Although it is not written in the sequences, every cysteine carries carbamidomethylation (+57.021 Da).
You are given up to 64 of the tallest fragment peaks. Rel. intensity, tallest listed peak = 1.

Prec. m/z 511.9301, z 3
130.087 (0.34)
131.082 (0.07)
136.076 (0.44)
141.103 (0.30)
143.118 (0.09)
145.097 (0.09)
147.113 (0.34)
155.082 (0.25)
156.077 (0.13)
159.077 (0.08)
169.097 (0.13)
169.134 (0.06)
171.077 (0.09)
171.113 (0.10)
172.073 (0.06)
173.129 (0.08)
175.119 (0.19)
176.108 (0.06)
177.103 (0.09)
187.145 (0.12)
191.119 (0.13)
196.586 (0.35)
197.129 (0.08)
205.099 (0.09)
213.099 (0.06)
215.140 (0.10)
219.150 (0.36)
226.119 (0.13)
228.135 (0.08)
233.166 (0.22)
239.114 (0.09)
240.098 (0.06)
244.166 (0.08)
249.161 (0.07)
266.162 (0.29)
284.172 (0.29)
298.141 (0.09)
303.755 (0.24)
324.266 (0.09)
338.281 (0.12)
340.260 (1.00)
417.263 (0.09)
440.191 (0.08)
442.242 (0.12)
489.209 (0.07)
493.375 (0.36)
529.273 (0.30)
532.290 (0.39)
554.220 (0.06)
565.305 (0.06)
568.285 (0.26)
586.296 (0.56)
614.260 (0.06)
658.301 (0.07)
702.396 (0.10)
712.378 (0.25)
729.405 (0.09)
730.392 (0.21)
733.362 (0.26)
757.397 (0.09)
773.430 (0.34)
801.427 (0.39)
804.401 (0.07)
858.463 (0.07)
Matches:
1. FLRDPTAFGSGTHK [probable, 90%]
Modifications: none | Error: -3.3 ppm | Share of listed intensity explained: 42% | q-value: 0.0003 | Protein: Hyaluronan and proteoglycan link protein 1 (HAPLN1, Q28381) | Residues: 63-76 | Precursor neutral mass: 1532.768 Da
Assignments: 130.087 -> y1-NH3, 147.113 -> y1, 233.166 -> a2, 266.162 -> y2-H2O, 284.172 -> y2, 417.263 -> b3, 442.242 -> y4, 529.273 -> y5, 532.290 -> b4, 568.285 -> y6-H2O, 586.296 -> y6, 702.396 -> a6, 712.378 -> b6-H2O, 730.392 -> b6, 733.362 -> y7, 773.430 -> a7, 801.427 -> b7, 804.401 -> y8

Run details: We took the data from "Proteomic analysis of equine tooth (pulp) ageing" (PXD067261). This one is from Equus caballus. Experimental condition: material: dental pulp of cheek tooth; extract: guanidine hydrochloride extract. The peptides come from proteins digested with trypsin. Run on Q Exactive HF.